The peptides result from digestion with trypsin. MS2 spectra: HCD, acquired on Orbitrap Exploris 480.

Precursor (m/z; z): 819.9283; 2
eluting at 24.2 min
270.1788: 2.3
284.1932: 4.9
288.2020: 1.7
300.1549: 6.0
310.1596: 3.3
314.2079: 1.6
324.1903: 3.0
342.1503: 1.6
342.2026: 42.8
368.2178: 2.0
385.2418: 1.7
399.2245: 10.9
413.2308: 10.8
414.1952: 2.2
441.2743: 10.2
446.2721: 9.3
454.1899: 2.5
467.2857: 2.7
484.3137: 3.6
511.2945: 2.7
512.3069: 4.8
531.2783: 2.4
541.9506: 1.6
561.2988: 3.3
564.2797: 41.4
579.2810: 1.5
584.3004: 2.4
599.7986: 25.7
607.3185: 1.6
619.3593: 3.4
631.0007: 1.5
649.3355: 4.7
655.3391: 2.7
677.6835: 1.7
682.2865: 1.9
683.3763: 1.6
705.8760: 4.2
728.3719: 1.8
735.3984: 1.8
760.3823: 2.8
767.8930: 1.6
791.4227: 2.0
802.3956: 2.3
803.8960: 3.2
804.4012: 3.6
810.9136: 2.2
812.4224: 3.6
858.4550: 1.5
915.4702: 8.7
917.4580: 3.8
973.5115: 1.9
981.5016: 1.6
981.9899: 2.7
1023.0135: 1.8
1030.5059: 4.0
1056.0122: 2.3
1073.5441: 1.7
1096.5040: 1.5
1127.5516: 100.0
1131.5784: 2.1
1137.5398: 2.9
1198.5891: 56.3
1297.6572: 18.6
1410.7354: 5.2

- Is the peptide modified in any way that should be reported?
  Yes, list biotinylation on K8.

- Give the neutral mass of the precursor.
  1637.842 Da, the result of (m/z minus 1.00728) times 2.

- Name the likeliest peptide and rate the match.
  VEIVAPDK(bio)DGTLR [good]

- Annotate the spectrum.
  288.2020 [y2], 314.2079 [a3], 324.1903 [b3-H2O], 342.2026 [b3], 441.2743 [b4], 446.2721 [y4], 484.3137 [a5], 512.3069 [b5], 561.2988 [y5], 564.2797 [y8²⁺], 599.7986 [y9²⁺], 649.3355 [y10²⁺], 682.2865 [PDK(bio)D internal], 705.8760 [y11²⁺], 915.4702 [y6], 1030.5059 [y7], 1127.5516 [y8], 1198.5891 [y9], 1297.6572 [y10], 1410.7354 [y11]

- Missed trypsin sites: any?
  Zero.